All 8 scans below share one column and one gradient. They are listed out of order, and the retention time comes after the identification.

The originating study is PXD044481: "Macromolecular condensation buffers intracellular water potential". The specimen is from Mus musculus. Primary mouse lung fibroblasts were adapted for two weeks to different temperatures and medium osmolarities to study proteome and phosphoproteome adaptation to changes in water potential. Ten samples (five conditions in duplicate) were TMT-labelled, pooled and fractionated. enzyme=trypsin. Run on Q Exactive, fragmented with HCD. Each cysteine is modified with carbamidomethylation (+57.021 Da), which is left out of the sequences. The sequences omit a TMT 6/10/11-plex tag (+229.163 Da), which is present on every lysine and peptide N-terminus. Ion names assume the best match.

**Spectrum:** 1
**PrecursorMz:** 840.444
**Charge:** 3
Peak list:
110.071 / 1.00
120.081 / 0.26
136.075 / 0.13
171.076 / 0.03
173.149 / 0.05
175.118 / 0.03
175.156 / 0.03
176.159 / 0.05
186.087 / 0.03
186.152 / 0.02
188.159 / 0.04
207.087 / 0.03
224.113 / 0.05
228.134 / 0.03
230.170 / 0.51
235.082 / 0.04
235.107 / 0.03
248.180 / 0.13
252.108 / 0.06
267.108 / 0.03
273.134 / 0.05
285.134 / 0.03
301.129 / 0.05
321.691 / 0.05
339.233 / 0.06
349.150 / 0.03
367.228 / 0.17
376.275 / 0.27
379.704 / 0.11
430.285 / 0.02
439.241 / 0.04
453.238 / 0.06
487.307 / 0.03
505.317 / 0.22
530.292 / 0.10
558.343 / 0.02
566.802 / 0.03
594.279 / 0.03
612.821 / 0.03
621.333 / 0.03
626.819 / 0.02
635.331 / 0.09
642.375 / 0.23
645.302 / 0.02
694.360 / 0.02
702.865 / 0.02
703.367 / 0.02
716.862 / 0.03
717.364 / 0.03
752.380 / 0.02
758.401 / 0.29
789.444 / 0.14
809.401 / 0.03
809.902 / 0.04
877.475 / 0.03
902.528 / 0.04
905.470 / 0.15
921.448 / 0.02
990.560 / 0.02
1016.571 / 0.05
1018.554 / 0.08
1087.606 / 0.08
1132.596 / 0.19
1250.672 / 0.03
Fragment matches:
y1 +K	376.275
y2 +E	505.317
y3 +H	642.375
y3++	321.691
y4 +F	789.444
y5 +L	902.528
y6 +N	1016.571
y7 +A	1087.606
y8 +Y	1250.672
b1 +H	367.228
b2 +Y	530.292
b4 +LD	758.401
b4++	379.704
b5 +F	905.470
b5++	453.238
b6 +I	1018.554
b7 +N	1132.596
b7++	566.802
b8++ +H	635.331
b9++ +Y	716.862
b10++ +A	752.380
b11++ +N	809.401
y2-H2O	487.307
b8-NH3++	626.819
a1	339.233
a5	877.475
a6	990.560
int. AN	186.087
int. NH-CO	224.113
int. IN	228.134
int. YA	235.107
int. NH	252.108
int. HE	267.108
int. HY-CO	273.134
int. FH	285.134
int. HY	301.129
int. YAN	349.150
imm. H	110.071
imm. F	120.081
imm. Y	136.075
cleaved tag	230.170
b9++ 13C	717.364
b11++ 13C	809.902
Best match: HYLDFINHYANLFHEK (99%)
Elution time: 141.5 minutes

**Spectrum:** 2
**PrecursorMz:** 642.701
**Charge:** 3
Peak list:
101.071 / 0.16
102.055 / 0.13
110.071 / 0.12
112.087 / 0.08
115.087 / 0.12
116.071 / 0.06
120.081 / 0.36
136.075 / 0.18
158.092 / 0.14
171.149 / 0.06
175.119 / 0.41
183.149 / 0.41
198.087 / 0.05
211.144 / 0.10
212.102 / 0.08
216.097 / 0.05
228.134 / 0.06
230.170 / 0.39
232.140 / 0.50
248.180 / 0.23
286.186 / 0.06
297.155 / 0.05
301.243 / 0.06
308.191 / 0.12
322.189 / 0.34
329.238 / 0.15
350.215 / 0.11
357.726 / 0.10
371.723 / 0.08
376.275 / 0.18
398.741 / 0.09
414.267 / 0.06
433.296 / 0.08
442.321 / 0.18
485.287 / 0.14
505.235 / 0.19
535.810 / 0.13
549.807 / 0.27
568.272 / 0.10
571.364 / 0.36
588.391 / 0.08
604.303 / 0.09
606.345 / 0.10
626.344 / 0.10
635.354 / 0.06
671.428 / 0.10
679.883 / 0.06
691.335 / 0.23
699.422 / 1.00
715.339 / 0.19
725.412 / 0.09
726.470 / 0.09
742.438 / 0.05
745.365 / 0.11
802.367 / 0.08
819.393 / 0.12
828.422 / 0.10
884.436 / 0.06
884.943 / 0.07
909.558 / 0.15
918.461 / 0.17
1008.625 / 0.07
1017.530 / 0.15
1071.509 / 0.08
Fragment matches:
y1 +R	175.119
y2 +G	232.140
y5 +GTD	505.235
y6 +V	604.303
y7 +S	691.335
y8 +Q	819.393
y9 +V	918.461
y10 +V	1017.530
b1 +V	329.238
b2 +L	442.321
b3 +E	571.364
b4 +Q	699.422
b6 +PI	909.558
b7 +V	1008.625
y1-NH3	158.092
y4-NH3++	216.097
y8-NH3	802.367
a1	301.243
a4	671.428
int. PI-CO	183.149
int. PI	211.144
int. VQ	228.134
imm. Q	101.071
imm. E	102.055
imm. R-NH3	112.087
cleaved tag	230.170
Best match: VLEQPIVVQSVGTDGR (99%)
Elution time: 106.8 minutes

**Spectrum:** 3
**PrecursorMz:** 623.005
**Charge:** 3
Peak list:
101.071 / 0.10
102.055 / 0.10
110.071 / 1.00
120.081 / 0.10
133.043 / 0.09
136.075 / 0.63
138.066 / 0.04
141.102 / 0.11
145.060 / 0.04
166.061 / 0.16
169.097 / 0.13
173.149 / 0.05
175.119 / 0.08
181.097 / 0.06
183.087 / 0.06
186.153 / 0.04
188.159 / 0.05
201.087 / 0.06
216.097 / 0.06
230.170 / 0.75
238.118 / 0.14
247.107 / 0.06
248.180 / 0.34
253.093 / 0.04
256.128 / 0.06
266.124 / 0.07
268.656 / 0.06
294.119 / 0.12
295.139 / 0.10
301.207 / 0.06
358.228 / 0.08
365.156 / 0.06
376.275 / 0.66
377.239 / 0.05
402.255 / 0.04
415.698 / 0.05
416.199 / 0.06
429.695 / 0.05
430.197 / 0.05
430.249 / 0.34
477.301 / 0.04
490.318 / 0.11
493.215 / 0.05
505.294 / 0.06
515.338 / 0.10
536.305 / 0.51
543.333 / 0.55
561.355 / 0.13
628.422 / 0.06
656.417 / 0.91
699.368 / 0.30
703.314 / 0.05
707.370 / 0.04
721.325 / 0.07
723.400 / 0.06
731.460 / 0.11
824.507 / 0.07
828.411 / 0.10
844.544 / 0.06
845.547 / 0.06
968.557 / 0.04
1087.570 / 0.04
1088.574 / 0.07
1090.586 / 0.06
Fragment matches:
y1 +K	376.275
y2 +C	536.305
y2++	268.656
y3 +Y	699.368
y4 +E	828.411
b1 +A	301.207
b2 +E	430.249
b3 +I	543.333
b4 +L	656.417
b6 +PA	824.507
b8 +SG	968.557
a2	402.255
a3	515.338
a4	628.422
int. PA-CO	141.102
int. SG	145.060
int. PA	169.097
int. AE	201.087
int. ASG	216.097
int. PAS-H2O	238.118
int. PAS	256.128
imm. E	102.055
imm. C(cam)	133.043
imm. Y	136.075
cleaved tag	230.170
Best match: AEILPASGAEYCK (99%)
Elution time: 95.0 minutes

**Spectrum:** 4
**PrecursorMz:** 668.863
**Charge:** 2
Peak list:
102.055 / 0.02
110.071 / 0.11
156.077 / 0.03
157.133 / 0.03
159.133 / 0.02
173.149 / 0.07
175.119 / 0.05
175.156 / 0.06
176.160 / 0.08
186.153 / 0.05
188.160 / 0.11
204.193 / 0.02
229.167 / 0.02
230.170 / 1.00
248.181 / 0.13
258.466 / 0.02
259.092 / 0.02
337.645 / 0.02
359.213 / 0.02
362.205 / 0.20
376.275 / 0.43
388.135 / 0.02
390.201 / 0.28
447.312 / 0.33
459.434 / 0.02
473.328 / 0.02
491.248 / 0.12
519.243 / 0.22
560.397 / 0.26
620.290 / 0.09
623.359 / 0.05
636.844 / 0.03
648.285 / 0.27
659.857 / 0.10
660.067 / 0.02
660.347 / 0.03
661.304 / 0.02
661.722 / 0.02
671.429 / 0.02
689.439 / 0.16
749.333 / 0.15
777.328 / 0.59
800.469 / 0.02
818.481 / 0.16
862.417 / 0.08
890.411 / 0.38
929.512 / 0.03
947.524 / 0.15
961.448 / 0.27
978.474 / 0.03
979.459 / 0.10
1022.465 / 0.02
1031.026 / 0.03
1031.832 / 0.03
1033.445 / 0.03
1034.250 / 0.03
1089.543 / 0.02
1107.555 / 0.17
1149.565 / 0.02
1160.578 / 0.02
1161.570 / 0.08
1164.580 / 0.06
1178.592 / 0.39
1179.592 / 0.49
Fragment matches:
y1 +K	376.275
y2 +A	447.312
y3 +L	560.397
y4 +E	689.439
y5 +E	818.481
y6 +E	947.524
b1 +C	390.201
b2 +E	519.243
b3 +E	648.285
b4 +E	777.328
b5 +L	890.411
b6 +A	961.448
y4-H2O	671.429
y5-H2O	800.469
y6-H2O	929.512
a1	362.205
a2	491.248
a3	620.290
a4	749.333
a5	862.417
p-H2O++	659.857
p-NH3++	660.347
int. EE	259.092
int. EEE	388.135
imm. E	102.055
cleaved tag	230.170
Best match: CEEELAK (99%)
Elution time: 59.1 minutes

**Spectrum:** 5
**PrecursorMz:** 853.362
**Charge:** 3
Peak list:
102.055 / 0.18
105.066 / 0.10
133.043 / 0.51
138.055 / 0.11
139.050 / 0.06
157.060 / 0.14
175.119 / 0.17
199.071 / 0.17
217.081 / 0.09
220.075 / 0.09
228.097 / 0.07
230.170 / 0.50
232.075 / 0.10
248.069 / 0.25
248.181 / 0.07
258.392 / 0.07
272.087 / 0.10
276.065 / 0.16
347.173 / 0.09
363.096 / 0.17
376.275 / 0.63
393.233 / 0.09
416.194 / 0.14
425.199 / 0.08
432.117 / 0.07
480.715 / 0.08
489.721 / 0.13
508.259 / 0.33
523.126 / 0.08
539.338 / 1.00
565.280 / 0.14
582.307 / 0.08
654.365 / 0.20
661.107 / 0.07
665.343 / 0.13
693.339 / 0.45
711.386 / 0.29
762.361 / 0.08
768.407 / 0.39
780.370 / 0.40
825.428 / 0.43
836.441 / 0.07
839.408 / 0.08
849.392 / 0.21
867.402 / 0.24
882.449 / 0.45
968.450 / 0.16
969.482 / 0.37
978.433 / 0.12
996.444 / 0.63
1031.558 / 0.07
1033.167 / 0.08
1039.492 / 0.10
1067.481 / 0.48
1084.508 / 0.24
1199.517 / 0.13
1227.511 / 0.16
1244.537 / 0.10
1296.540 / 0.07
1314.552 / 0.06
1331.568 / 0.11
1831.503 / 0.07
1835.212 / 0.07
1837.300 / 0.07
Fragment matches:
y1 +K	376.275
y2 +Y	539.338
y3 +D	654.365
y4 +G	711.386
y5 +G	768.407
y6 +G	825.428
y7 +G	882.449
y8 +S	969.482
y9 +D	1084.508
y10 +C	1244.537
y11 +S	1331.568
b1 +Y	393.233
b2 +D	508.259
b3 +G	565.280
b4 +Q	693.339
b5 +S	780.370
b6 +S	867.402
b7 +E	996.444
b8 +A	1067.481
b9 +C	1227.511
b10 +S	1314.552
b5-H2O	762.361
b6-H2O	849.392
b7-H2O	978.433
b10-H2O	1296.540
a4	665.343
a6	839.408
a7	968.450
a8	1039.492
a9	1199.517
int. SE-H2O	199.071
int. SE	217.081
int. CS-CO	220.075
int. AC	232.075
int. CS	248.069
int. CD	276.065
int. SCD	363.096
int. CSCD	523.126
imm. E	102.055
imm. C(cam)	133.043
cleaved tag	230.170
Best match: YDGQSSEACSCDSGGGGDYK (99%)
Elution time: 56.1 minutes

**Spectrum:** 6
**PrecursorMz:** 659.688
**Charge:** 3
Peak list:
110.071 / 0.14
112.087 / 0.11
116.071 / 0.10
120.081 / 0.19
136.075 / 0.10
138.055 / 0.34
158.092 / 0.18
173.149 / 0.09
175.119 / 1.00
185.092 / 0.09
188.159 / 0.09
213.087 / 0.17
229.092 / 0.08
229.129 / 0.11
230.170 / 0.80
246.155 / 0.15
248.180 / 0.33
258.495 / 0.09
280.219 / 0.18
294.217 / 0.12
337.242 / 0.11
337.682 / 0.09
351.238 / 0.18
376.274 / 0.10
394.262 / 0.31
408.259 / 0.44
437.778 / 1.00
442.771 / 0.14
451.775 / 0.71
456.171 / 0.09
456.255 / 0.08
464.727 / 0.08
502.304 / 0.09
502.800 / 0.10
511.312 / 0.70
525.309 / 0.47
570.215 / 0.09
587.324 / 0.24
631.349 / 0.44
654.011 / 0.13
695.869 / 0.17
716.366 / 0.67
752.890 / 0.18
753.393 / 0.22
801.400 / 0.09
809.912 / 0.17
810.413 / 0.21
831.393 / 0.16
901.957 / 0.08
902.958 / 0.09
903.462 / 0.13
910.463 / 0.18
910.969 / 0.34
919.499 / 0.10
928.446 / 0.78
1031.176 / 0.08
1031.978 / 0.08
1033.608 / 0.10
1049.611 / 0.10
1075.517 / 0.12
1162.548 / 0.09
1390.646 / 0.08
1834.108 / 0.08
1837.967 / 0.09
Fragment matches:
y1 +R	175.119
y2 +A	246.155
y5 +NNI	587.324
y6 +E	716.366
y7 +D	831.393
y8 +P	928.446
y8++	464.727
y9 +F	1075.517
y10 +S	1162.548
b1++ +K	294.217
b2++ +N	351.238
b3++ +N	408.259
b4++ +S	451.775
b5 +F	1049.611
b5++	525.309
b7++ +PD	631.349
b8++ +E	695.869
b9++ +N	752.890
b10++ +N	809.912
y1-NH3	158.092
y2-NH3	229.129
y4-NH3	456.255
b4-H2O++	442.771
b10-NH3++	801.400
p-NH3+++	654.011
int. PD-CO	185.092
int. PD	213.087
int. NN	229.092
int. PDEN	456.171
int. PDENN	570.215
imm. R-NH3	112.087
imm. F	120.081
cleaved tag	230.170
b9++ 13C	753.393
b10++ 13C	810.413
Best match: KNNSFPDENNIAR (99%)
Elution time: 65.0 minutes

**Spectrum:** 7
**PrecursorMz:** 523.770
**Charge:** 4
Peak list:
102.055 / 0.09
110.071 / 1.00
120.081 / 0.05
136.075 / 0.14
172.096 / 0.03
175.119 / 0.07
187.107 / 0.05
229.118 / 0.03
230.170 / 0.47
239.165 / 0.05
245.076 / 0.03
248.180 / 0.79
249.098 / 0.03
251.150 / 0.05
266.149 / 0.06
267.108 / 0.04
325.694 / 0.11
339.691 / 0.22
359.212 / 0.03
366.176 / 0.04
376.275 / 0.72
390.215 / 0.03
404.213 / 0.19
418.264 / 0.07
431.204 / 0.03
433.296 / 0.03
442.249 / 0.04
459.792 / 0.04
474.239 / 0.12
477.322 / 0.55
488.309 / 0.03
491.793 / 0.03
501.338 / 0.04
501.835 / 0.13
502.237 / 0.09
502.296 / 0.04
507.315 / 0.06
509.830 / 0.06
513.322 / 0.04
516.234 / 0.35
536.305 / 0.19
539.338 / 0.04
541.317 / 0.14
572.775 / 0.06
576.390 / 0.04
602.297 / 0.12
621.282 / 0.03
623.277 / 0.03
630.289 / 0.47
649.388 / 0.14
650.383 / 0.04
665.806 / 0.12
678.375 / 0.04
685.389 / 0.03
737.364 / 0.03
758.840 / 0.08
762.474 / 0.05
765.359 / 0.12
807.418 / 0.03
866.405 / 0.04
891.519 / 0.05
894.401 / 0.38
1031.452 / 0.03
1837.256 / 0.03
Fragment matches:
y1 +K	376.275
y2 +T	477.322
y2++	239.165
y3 +V	576.390
b1 +E	359.212
b2 +D	474.239
b3 +Q	602.297
b4 +Y	765.359
b5 +E	894.401
b6 +H	1031.452
b6++	516.234
b7++ +L	572.775
b8++ +D	630.289
b9++ +A	665.806
b11++ +AD	758.840
b8-H2O++	621.282
a4	737.364
a5	866.405
int. LD	229.118
int. EH-H2O	249.098
int. HL	251.150
int. EH	267.108
int. HLD	366.176
imm. E	102.055
imm. H	110.071
imm. Y	136.075
cleaved tag	230.170
Best match: EDQYEHLDAADVTK (99%)
Elution time: 78.0 minutes

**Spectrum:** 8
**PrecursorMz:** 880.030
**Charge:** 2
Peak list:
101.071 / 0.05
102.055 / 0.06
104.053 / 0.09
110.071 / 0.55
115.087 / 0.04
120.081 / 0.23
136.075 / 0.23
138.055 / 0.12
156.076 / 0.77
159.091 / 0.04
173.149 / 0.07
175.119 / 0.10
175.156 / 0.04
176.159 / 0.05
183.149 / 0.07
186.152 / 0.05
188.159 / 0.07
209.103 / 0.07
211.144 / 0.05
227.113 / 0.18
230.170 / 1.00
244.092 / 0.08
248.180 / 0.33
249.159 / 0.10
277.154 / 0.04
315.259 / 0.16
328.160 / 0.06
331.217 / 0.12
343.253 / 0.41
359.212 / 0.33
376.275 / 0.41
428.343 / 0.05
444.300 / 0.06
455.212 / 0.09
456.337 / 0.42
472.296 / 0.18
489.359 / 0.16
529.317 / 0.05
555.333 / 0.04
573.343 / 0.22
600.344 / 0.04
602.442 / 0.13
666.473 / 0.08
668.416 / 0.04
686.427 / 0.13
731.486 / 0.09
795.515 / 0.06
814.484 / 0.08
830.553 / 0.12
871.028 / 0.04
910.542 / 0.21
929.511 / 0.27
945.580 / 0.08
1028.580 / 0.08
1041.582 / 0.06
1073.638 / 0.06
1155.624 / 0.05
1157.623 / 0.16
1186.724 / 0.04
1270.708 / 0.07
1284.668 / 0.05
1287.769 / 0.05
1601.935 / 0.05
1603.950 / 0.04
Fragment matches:
y1 +K	376.275
y2 +L	489.359
y3 +L	602.442
y4 +E	731.486
y5 +V	830.553
y6 +D	945.580
y7 +Q	1073.638
y8 +L	1186.724
y9 +T	1287.769
b1 +E	359.212
b2 +L	472.296
b3 +T	573.343
b4 +L	686.427
b5 +Q	814.484
b6 +D	929.511
b7 +V	1028.580
b8 +E	1157.623
b9 +L	1270.708
b3-H2O	555.333
b4-H2O	668.416
a1	331.217
a2	444.300
p-H2O++	871.028
imm. Q	101.071
imm. E	102.055
cleaved tag	230.170
Best match: ELTLQDVELLK (99%)
Elution time: 140.9 minutes